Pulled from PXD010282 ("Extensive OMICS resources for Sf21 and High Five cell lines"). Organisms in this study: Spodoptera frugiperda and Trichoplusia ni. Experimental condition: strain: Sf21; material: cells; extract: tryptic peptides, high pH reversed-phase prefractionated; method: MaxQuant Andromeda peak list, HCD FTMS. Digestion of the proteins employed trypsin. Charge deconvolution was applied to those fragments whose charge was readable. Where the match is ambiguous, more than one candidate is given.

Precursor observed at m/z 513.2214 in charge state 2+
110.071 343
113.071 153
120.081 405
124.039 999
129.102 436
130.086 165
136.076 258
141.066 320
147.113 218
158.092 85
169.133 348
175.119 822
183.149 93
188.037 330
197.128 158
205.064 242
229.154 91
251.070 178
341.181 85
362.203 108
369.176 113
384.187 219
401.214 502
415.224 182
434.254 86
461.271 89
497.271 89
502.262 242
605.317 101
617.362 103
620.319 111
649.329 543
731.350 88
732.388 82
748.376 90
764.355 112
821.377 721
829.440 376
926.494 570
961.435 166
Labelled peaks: [(175.119, "y1 +R"), (401.214, "y3 +PE"), (502.262, "y4 +T"), (649.329, "y5 +F"), (764.355, "y6 +D"), (821.377, "y7 +G"), (205.064, "b2 +GM[+15.9949]"), (158.092, "y1-NH3"), (384.187, "y3-NH3"), (141.066, "b2-CH4SO"), (120.081, "immonium F")]
Best match: GM[+15.9949]GDFTPER (prob. 99%)
PTMs: oxidation on M2
Molecular formula: C42H64N12O16S
Calculated mass: 1024.4284 Da
Error: -0.1 ppm
Intensity explained: 40%
Backbone bonds with an ion: 6 of 8
Observed mass: 1024.428 Da